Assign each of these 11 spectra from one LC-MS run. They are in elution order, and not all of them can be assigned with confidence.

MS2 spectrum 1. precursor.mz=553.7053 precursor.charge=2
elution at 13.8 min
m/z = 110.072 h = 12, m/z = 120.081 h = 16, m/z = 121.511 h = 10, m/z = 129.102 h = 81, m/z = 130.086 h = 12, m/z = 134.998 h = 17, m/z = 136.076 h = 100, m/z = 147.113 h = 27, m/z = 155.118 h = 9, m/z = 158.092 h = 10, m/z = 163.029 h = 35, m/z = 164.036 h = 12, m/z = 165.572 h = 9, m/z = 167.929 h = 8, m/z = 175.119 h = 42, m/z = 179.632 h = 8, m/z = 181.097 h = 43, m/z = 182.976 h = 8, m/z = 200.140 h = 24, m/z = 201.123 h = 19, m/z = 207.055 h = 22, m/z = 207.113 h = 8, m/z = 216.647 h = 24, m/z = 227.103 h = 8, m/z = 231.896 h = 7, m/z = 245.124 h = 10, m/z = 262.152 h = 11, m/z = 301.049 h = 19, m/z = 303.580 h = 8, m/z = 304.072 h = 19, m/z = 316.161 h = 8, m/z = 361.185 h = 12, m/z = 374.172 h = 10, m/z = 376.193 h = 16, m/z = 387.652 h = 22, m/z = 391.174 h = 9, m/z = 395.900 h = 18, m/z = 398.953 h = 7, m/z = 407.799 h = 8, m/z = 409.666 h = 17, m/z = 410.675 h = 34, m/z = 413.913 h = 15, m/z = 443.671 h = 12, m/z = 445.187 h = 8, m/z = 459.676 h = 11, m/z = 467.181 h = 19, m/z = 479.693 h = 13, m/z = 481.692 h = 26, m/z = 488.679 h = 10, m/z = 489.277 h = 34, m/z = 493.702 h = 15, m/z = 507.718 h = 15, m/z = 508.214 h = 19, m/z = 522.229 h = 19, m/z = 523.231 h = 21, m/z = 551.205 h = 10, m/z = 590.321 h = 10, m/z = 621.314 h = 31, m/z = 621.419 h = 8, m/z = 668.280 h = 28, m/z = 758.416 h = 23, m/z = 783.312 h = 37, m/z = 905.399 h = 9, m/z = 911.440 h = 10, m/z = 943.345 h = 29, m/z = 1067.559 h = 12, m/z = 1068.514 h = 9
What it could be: {"YC[+57.0215]DFC[+57.0215]GER": "85%"}
Calculated mass: 1105.3957 Da; Backbone bonds with an ion: 5 of 7; Protein's organism: Anncaliia algerae
Annotated peaks: imm. F 120.081, imm. Y 136.076, y1-NH3 158.092, y1 175.119, y3 361.185, y5 668.280, y6 783.312, y7 943.345

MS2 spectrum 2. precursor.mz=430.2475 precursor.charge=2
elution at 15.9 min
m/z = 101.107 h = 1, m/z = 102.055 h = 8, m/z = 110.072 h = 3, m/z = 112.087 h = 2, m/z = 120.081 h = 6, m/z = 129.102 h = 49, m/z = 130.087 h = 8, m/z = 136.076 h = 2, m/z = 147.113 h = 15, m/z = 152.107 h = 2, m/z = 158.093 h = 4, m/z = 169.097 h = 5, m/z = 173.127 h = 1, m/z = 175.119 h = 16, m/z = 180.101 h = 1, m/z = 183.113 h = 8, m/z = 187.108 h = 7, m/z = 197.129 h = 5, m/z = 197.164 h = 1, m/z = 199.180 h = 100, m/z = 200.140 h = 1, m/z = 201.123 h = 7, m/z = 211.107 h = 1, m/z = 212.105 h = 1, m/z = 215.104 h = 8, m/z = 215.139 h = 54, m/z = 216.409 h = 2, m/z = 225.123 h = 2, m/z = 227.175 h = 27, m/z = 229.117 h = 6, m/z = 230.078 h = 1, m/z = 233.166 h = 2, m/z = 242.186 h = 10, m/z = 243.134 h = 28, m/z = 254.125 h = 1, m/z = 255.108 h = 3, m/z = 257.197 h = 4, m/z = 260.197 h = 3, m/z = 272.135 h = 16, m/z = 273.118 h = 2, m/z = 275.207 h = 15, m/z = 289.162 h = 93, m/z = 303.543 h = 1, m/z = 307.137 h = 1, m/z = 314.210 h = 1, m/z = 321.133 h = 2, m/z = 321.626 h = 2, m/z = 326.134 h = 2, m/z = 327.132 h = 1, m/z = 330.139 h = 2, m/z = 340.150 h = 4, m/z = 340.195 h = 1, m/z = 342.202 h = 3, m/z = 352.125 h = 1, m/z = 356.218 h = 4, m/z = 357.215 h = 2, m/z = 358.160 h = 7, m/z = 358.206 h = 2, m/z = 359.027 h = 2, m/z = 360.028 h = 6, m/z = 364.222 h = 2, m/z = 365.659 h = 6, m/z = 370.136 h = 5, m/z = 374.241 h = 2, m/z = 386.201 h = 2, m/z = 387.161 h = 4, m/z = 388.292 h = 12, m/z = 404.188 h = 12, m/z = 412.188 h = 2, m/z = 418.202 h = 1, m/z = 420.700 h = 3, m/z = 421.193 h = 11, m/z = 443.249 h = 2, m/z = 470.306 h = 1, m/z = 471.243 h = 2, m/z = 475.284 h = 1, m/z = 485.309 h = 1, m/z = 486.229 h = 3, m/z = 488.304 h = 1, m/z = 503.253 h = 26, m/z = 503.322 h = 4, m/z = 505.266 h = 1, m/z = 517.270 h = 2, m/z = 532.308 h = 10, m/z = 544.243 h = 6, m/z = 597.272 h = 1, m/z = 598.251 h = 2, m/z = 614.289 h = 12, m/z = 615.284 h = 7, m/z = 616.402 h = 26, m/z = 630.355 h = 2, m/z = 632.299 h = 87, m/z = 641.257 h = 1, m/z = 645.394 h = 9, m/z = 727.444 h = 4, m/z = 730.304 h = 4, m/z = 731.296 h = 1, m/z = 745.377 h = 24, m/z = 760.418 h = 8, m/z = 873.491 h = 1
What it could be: {"VDIGTNIK": "90%"}
Calculated mass: 858.4811 Da; Backbone bonds with an ion: 7 of 7; Protein's organism: Anncaliia algerae
Annotated peaks: imm. K 101.107, y1-H2O 129.102, y1-NH3 130.087, y1 147.113, a2 187.108, b2 215.104, y2-H2O 242.186, y2 260.197, y3-NH3 357.215, y3 374.241, y4 475.284, y5 532.308, y6 645.394, y7 760.418

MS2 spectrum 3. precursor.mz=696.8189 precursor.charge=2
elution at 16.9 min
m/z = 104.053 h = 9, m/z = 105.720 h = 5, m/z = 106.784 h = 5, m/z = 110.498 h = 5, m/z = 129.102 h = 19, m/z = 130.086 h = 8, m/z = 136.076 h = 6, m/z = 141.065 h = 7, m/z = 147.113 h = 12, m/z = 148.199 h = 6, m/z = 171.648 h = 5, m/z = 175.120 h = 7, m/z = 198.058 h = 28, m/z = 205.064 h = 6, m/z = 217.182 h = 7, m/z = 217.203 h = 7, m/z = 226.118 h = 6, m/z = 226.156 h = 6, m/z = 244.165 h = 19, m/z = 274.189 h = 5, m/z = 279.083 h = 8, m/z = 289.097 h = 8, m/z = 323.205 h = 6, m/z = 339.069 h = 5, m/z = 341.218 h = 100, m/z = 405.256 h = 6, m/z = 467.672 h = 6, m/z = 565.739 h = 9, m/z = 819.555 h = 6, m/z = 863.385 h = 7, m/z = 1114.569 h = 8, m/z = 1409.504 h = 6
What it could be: {"M[+15.9949]MGEC[+57.0215]QISVPPK": "45%", "MM[+15.9949]GEC[+57.0215]QISVPPK": "35%"}
The doubt is over which residue is modified.
Annotated peaks (first sequence): imm. M 104.053, y1-H2O 129.102, y1-NH3 130.086, y1 147.113, y2-H2O 226.156, y2 244.165, b2 279.083, internal-C[+57.0215]Q 289.097, y3-H2O 323.205, y3 341.218

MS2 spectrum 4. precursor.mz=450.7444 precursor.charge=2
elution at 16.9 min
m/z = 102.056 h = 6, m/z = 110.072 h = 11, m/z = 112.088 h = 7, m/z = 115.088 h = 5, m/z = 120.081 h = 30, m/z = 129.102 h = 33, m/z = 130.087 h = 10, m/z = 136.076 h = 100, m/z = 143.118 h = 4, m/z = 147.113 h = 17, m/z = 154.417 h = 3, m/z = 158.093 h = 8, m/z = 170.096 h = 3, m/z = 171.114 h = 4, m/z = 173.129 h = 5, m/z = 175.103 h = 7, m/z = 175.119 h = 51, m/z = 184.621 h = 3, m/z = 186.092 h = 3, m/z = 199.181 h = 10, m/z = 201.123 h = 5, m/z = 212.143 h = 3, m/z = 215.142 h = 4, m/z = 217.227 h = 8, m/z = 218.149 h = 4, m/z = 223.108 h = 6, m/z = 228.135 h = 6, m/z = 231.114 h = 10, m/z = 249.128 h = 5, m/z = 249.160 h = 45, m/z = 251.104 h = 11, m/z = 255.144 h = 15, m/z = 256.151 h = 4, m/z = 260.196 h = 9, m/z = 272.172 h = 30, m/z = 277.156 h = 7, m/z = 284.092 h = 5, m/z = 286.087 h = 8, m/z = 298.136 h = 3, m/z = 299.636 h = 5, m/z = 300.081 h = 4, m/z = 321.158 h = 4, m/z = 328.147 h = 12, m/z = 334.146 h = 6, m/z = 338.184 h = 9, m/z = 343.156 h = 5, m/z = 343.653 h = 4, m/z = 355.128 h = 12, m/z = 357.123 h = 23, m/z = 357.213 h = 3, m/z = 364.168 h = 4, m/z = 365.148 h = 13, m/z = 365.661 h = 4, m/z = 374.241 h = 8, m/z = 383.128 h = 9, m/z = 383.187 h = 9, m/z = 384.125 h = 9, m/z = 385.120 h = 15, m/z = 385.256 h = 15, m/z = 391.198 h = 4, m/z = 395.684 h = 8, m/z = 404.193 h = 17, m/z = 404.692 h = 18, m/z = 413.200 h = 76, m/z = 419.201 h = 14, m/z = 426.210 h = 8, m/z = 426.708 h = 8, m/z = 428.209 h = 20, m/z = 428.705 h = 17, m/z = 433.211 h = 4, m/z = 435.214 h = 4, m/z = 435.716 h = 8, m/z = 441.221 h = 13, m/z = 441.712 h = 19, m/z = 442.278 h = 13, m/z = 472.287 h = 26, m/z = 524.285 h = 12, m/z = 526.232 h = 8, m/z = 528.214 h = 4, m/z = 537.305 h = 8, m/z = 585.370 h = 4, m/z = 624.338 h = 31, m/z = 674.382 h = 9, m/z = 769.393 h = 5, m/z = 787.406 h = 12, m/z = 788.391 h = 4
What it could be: {"LYSYNIK": "95%"}
Calculated mass: 899.4753 Da; Backbone bonds with an ion: 6 of 6; Protein's organism: Anncaliia algerae
Annotated peaks: y1-H2O 129.102, y1-NH3 130.087, imm. Y 136.076, y1 147.113, a2 249.160, y2 260.196, b2 277.156, y3-NH3 357.213, internal-SYN 365.148, y3 374.241, internal-YNI 391.198, internal-YSYN 528.214, y4 537.305, y5 624.338, y6-H2O 769.393, y6 787.406

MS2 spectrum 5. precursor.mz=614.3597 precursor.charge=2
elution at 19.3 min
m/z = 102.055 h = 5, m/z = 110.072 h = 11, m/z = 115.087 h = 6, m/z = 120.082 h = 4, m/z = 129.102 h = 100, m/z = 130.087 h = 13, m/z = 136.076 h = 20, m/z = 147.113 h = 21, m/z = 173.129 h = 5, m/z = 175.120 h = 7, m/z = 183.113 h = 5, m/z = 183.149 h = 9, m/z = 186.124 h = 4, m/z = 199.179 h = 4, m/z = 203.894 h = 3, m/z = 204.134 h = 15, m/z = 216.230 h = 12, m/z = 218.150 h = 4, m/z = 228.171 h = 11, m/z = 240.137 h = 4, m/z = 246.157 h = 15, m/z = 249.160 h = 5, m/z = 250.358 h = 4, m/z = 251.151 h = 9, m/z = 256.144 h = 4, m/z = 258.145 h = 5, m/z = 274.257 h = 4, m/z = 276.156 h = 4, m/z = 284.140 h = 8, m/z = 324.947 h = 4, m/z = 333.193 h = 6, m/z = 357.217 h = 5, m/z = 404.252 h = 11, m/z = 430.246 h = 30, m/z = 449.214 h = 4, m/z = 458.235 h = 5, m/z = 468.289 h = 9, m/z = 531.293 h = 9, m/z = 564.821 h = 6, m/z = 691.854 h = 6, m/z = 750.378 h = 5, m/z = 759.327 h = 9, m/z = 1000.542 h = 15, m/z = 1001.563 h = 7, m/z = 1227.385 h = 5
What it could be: {"VKEQIVTPWK": "98%"}
Calculated mass: 1226.7023 Da; Backbone bonds with an ion: 7 of 9; Protein's organism: Anncaliia algerae
Annotated peaks: imm. E 102.055, y1-H2O 129.102, y1-NH3 130.087, y1 147.113, b2 228.171, y2 333.193, b3 357.217, y3 430.246, y4 531.293, y9++ 564.821, y8 1000.542

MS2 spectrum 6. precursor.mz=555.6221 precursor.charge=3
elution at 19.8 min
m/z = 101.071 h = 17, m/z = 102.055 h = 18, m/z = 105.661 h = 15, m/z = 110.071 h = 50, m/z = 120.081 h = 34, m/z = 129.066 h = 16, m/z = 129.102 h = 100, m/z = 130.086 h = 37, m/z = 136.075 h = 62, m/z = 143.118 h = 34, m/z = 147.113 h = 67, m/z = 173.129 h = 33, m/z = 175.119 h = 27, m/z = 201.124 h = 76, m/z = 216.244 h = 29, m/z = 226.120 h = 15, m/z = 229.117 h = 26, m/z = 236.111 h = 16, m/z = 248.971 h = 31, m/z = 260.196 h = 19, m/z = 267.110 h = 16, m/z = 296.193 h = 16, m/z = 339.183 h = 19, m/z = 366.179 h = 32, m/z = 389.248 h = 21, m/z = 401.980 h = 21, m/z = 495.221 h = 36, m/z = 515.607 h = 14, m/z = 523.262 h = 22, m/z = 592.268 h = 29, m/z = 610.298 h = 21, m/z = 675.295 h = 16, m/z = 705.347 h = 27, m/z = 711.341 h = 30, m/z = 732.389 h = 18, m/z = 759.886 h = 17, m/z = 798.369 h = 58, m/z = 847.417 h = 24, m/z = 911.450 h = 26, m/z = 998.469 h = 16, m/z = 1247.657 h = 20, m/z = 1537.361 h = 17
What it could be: {"DIHEPILDDEVNKK": "98%"}
Calculated mass: 1663.8417 Da; Backbone bonds with an ion: 9 of 13; Protein's organism: Anncaliia algerae
Annotated peaks: imm. E 102.055, imm. H 110.071, y1-H2O 129.102, y1-NH3 130.086, y1 147.113, a2 201.124, b2 229.117, b3 366.179, y3 389.248, b4 495.221, b5 592.268, b6 705.347, y6 732.389, b13++ 759.886, y7 847.417

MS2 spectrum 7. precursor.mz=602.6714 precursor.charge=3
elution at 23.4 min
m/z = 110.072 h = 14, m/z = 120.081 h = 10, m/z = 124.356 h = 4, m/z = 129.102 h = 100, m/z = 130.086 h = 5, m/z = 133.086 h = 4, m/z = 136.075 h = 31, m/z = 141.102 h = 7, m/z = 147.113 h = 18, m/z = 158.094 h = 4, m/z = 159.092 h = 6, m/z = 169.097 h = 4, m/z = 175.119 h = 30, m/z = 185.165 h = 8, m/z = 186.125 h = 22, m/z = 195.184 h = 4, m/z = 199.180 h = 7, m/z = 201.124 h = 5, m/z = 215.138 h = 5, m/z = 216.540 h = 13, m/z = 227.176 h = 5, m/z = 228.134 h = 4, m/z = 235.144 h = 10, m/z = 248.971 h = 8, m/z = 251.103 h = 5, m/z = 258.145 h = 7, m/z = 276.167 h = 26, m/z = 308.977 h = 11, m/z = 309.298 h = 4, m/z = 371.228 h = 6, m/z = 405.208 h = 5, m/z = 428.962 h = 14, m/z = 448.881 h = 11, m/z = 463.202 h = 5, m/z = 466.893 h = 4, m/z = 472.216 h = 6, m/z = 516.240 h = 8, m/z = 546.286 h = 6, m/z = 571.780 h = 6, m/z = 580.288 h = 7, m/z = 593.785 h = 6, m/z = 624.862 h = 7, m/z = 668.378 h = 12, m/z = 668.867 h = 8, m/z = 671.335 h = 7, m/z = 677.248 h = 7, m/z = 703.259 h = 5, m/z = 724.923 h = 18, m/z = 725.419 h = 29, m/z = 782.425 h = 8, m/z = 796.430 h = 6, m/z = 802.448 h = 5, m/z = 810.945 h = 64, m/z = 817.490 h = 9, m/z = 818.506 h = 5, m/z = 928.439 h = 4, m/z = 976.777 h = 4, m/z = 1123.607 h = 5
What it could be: {"GKGDLSFQRPIVVYAR": "90%"}
Calculated mass: 1804.9948 Da; Backbone bonds with an ion: 6 of 15; Protein's organism: Anncaliia algerae
Annotated peaks: imm. F 120.081, imm. Y 136.075, y1-NH3 158.094, b2-NH3 169.097, y1 175.119, b2 186.125, y10++ 624.862, y11++ 668.378, y12++ 724.923, y12++ isotope 725.419, y14++ 810.945, y7 817.490

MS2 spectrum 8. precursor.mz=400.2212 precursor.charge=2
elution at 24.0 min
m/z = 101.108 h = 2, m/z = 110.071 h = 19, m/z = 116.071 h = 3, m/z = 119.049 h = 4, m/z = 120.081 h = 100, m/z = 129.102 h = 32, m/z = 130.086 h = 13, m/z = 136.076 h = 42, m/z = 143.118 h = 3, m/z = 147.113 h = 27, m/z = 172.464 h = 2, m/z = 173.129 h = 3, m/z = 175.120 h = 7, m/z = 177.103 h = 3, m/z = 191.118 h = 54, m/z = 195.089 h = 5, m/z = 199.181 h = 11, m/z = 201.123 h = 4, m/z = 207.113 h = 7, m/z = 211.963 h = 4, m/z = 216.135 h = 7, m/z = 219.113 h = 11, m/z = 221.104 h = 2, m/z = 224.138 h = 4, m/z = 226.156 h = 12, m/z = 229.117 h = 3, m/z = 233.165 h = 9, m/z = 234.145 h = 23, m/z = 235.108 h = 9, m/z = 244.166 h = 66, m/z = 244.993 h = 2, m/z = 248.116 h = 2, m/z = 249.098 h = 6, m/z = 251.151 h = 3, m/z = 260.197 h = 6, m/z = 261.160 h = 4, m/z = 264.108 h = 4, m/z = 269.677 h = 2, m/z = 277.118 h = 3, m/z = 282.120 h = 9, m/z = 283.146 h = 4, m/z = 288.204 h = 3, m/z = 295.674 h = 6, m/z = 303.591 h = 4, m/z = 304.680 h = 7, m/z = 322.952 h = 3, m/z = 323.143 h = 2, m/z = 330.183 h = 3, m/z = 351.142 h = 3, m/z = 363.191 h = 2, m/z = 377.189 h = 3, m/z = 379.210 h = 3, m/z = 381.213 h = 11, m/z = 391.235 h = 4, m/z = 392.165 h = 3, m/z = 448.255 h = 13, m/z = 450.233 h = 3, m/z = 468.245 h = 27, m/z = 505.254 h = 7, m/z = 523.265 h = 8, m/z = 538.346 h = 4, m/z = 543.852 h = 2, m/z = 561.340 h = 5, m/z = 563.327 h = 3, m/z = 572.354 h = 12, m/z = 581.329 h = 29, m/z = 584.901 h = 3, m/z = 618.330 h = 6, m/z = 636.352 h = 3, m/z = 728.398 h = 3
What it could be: {"AFISFSK": "95%"}
Calculated mass: 798.4276 Da; Backbone bonds with an ion: 6 of 6; Protein's organism: Anncaliia algerae
Annotated peaks: imm. K 101.108, imm. F 120.081, y1-H2O 129.102, y1-NH3 130.086, y1 147.113, internal-IS-CO 173.129, a2 191.118, internal-IS 201.123, internal-SF-CO 207.113, y2-H2O 216.135, b2 219.113, internal-FI-CO 233.165, y2 234.145, internal-SF 235.108, internal-FI 261.160, y3 381.213, y4-H2O 450.233, y4 468.245, y5 581.329, y6 728.398

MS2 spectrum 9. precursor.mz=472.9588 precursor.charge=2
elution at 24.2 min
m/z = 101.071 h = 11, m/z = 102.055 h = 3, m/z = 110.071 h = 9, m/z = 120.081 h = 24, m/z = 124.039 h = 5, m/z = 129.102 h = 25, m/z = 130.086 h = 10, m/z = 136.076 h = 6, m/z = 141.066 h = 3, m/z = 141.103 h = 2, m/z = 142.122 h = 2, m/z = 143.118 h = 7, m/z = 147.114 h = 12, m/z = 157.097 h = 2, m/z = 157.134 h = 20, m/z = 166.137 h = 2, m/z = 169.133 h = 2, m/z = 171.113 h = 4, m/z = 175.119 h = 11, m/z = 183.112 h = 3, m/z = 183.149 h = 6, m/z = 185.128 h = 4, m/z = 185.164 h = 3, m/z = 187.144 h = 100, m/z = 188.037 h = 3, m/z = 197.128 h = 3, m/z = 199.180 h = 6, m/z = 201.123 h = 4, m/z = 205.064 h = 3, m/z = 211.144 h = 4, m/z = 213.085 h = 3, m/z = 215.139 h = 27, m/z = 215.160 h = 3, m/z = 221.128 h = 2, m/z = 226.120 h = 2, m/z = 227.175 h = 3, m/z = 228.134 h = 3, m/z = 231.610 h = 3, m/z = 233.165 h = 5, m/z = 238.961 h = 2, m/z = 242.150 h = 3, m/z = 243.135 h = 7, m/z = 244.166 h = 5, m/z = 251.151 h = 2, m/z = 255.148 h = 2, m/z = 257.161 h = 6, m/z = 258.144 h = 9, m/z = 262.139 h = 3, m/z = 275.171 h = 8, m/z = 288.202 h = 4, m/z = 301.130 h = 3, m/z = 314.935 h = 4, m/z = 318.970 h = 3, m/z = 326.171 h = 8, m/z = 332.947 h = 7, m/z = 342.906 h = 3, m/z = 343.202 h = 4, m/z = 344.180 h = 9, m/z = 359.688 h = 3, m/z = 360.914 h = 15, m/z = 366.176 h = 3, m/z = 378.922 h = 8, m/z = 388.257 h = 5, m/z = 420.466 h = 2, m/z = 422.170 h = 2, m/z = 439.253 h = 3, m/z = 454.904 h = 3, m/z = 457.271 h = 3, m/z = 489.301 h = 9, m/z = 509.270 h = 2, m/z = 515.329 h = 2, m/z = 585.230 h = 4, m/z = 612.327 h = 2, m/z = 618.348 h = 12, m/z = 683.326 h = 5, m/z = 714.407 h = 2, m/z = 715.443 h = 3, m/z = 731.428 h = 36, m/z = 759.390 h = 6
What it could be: unassigned

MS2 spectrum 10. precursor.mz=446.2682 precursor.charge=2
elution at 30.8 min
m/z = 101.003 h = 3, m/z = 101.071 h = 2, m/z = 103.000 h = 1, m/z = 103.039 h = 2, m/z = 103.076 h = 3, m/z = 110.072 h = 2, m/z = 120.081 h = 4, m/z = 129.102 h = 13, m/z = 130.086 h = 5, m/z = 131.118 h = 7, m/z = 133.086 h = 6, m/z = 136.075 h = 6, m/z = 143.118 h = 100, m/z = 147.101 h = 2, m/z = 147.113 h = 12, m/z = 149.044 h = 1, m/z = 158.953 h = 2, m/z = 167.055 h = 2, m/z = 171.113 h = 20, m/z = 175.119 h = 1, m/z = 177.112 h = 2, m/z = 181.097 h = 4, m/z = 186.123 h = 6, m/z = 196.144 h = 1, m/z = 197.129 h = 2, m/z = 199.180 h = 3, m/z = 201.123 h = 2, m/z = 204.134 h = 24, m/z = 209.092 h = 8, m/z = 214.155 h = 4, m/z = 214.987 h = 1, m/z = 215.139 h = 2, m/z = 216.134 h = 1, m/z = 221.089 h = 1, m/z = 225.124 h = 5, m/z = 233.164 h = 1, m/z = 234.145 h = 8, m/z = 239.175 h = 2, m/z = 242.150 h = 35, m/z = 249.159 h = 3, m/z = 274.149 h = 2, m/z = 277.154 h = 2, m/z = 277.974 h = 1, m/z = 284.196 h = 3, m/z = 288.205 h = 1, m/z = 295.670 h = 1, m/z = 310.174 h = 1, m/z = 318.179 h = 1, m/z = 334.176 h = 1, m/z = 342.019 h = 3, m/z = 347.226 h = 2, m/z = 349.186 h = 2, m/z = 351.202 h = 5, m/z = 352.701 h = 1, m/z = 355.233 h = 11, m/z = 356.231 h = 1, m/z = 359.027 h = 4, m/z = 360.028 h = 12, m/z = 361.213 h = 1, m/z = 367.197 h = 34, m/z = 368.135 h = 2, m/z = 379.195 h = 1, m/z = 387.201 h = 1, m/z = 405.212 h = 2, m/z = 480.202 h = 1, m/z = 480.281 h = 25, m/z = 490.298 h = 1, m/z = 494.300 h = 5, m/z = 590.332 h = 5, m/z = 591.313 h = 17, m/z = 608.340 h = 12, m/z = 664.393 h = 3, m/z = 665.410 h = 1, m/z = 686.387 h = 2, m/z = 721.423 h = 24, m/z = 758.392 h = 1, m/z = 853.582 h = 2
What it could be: {"GILQIYGK": "95%"}
Calculated mass: 890.5226 Da; Backbone bonds with an ion: 6 of 7; Protein's organism: Anncaliia algerae
Annotated peaks: imm. Q 101.071, y1-H2O 129.102, y1-NH3 130.086, imm. Y 136.075, a2 143.118, y1 147.113, b2 171.113, y2-H2O 186.123, y2 204.134, internal-LQ-CO 214.155, internal-LQ 242.150, internal-IY-CO 249.159, internal-IY 277.154, b3 284.196, internal-IYG 334.176, y3-H2O 349.186, y6-NH3++ 352.701, internal-ILQ 355.233, y6++ 361.213, y3 367.197, internal-QIY 405.212, y4 480.281, y5-NH3 591.313, y5 608.340, y6 721.423

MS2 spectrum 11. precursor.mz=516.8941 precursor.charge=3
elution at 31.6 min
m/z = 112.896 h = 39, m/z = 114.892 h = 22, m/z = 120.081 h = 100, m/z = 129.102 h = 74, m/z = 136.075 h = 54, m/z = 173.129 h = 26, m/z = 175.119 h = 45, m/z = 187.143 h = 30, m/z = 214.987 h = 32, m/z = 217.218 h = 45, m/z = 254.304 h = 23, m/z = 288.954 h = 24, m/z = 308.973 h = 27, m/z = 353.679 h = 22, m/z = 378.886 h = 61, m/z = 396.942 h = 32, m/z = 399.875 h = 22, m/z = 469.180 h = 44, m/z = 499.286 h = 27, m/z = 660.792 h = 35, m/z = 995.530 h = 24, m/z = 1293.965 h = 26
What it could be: not identified

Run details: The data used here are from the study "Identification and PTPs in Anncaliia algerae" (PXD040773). organism=Anncaliia algerae. Sample details: material: purified polar tubes from germinated spores; extract: 2.5% SDS extract. Proteins were cut into peptides with trypsin. Instrument: Q Exactive HF; fragmentation: HCD.